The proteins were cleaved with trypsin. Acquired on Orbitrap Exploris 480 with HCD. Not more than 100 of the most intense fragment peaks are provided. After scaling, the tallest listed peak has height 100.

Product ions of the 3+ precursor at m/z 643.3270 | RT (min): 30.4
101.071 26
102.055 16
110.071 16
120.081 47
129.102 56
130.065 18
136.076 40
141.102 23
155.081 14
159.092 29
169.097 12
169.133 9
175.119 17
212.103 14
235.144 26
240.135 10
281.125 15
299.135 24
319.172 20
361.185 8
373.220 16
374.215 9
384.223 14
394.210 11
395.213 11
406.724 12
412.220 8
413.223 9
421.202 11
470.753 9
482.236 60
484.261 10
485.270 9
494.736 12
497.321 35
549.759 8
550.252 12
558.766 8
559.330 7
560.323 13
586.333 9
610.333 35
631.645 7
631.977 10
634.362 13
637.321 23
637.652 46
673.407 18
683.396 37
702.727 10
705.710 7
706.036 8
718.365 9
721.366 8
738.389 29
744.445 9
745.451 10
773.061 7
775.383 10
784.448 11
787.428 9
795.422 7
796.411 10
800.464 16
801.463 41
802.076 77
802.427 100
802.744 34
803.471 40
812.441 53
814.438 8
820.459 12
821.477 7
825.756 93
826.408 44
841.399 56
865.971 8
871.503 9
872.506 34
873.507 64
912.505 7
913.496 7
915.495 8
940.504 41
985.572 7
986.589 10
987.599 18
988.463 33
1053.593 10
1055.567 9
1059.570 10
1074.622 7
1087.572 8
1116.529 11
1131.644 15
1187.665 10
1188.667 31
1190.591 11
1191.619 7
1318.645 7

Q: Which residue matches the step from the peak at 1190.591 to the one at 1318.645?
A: The peaks are 128.054 apart, matching glutamine (Q) with residue mass 128.059.

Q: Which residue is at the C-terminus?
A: R (arginine).

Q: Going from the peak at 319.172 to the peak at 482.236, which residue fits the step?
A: The observed gap, 163.064, agrees with the residue mass of tyrosine (Y), 163.063.

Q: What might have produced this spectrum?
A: QRLVWEQFCQKYSGR
P(correct): 99%
Other candidates: none found

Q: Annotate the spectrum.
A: 175.119 -> y1, 319.172 -> y3, 482.236 -> y4, 610.333 -> y5, 738.389 -> y6, 841.399 -> y7, 421.202 -> y7++, 988.463 -> y8, 494.736 -> y8++, 1116.529 -> y9, 558.766 -> y9++, 497.321 -> b4, 683.396 -> b5, 812.441 -> b6, 406.724 -> b6++, 940.504 -> b7, 470.753 -> b7++, 1087.572 -> b8, 1190.591 -> b9, 1318.645 -> b10, 721.366 -> y6-NH3, 361.185 -> y6-NH3++, 549.759 -> y9-H2O++, 550.252 -> y9-NH3++, 795.422 -> b6-NH3, 101.071 -> a1, 784.448 -> a6, 912.505 -> a7, 1059.570 -> a8, 637.321 -> p-H2O+++, 637.652 -> p-NH3+++, 102.055 -> imm(E), 120.081 -> imm(F), 136.076 -> imm(Y), 159.092 -> imm(W)

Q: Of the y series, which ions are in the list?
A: y1, y3, y4, y5, y6, y7, y8 and y9.